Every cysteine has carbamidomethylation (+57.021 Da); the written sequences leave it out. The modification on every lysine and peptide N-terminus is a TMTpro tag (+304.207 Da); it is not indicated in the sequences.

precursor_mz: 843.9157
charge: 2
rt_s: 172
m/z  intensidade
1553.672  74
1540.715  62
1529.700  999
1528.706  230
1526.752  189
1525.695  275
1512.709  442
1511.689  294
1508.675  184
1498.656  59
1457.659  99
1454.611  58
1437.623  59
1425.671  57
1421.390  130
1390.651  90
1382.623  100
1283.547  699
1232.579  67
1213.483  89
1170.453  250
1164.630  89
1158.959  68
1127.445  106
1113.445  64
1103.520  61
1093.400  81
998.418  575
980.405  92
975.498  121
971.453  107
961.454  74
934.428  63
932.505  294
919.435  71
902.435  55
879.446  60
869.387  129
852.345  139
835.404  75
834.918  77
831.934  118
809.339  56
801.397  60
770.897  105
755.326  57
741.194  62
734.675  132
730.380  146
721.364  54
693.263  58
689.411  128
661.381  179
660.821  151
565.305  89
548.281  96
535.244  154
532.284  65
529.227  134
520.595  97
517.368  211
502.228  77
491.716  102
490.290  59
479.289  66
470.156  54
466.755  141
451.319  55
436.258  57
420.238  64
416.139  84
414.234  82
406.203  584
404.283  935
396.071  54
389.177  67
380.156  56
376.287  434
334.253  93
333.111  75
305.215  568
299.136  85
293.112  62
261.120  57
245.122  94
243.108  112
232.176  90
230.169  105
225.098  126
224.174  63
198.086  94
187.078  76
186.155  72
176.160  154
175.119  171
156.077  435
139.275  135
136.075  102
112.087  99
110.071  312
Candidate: VIGDENYGEGSSR
Conf.: secure
Formula: C64[13C]7H112N18[15N]2O27 | Theoretical neutral mass: 1685.8181 Da | Error: -0.8 ppm | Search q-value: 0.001 | Taxon: Homo sapiens | Observed mass: 1685.817 Da | Cleavage: one end was not made by the enzyme | Order not shown by the fragments: Y7-G8, G10-S11
Explained peaks:
112.087	R-NH3 immonium
136.075	Y immonium
175.119	y1
245.122	y2-NH3
305.215	whole tag
376.287	a1
389.177	y4-NH3
404.283	b1
406.203	y4
416.139	int. GDEN
517.368	b2
535.244	y5
689.411	b4
755.326	y7
834.918	p-H2O++
835.404	p-NH3++
852.345	y8-NH3
869.387	y8
932.505	b6
980.405	y9-H2O
998.418	y9
1113.445	y10
1170.453	y11
1283.547	y12
1425.671	b11
1512.709	b12

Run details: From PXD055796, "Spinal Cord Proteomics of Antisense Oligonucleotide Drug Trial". Species: Homo sapiens. Sample details: run type: fraction series; material: spinal cord tissue; extract: high-pH reversed-phase peptide fraction; fraction: 43. Protease for the digest: trypsin. Spectra were recorded on Orbitrap Astral using HCD fragmentation.